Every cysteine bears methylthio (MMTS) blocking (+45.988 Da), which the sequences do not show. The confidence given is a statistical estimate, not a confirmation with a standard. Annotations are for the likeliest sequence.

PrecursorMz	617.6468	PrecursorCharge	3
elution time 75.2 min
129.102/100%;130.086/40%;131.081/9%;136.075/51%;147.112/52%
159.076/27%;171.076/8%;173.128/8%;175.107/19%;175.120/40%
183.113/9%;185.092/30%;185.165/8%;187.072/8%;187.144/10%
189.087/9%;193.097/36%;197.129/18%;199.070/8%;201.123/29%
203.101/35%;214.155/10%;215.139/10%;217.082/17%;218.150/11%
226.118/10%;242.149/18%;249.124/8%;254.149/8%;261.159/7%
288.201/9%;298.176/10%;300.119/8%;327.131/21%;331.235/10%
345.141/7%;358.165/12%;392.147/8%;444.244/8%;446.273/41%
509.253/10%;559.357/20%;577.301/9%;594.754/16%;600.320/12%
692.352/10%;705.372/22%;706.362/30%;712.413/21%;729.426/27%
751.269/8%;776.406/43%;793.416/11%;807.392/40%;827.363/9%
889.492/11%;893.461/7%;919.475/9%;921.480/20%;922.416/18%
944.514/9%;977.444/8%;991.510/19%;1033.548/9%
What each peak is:
- 175.120: y1 +R
- 288.201: y2 +L
- 446.273: y4 +GT
- 559.357: y5 +I
- 793.416: y7 +SM[Oxidation]
- 921.480: y8 +Q
- 203.101: b2 +TT
- 444.244: b4 +LQ
- 729.426: y7-CH4SO
- 776.406: y7-NH3
- 944.514: y9-CH4SO
- 185.092: b2-H2O
- 298.176: b3-H2O
- 175.107: a2
Sequence: TTLQPNSTSQSM[Oxidation]IGTLR
Estimated probability: 99%
PTMs: oxidation on M12
Formula: C75H131N23O29S
Monoisotopic mass: 1849.9204 Da
Precursor error: -1.0 ppm
Bond coverage: 8 of 16
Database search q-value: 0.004
Source protein: Manganese transporter SMF2 (SMF2, P38778)
Protein's organism: Saccharomyces cerevisiae
Measured neutral mass: 1849.919 Da

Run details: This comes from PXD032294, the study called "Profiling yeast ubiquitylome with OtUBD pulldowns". Taxonomy: Saccharomyces cerevisiae. Proteins were subjected to digestion with trypsin. Source instrument: Q Exactive.